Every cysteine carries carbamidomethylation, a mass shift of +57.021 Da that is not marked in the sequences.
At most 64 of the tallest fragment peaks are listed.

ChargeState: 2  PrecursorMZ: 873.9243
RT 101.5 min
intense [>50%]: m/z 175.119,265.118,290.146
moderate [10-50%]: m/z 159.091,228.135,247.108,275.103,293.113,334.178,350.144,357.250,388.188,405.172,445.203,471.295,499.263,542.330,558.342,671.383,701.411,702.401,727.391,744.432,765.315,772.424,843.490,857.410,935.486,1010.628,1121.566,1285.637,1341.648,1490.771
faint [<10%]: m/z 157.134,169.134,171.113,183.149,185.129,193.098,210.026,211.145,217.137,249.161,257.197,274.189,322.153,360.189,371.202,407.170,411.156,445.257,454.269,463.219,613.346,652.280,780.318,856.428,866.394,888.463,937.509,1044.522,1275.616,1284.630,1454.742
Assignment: EYLGYWYTEANPLK
Probability correct: 99%
Alternative assignments: nothing close
Modified residues: none
Chemical formula: C84H115N17O24
Intensity explained: 47%
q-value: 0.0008
Measured neutral mass: 1745.834 Da
Cleavage: one end was not made by the enzyme
Residues whose order the peaks leave open: E1-Y2, P12-K14
Fragment ions: immonium W = 159.091, int(LG) = 171.113, int(PL-CO) = 183.149, int(PL) = 211.145, a2 = 265.118, b2-H2O = 275.103, b2 = 293.113, int(YLG) = 334.178, y3 = 357.250, b3-H2O = 388.188, int(GYW) = 407.170, b4-H2O = 445.203, y4-NH3 = 454.269, b4 = 463.219, y4 = 471.295, y5 = 542.330, y6 = 671.383, y7 = 772.424, y8 = 935.486, y9 = 1121.566, y10 = 1284.630, y10 isotope = 1285.637, y11 = 1341.648, y12 = 1454.742

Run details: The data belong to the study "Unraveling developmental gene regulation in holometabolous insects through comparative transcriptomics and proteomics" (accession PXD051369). Sample: Bombyx mori. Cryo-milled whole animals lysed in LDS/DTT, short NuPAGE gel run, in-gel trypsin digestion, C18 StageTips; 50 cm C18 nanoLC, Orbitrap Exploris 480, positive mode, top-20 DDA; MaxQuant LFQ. Recorded for this sample: material: whole animal; time: egg, freshly laid (white); stage: egg. Protease used: trypsin. MS instrument: Orbitrap Exploris 480 | fragmentation: HCD.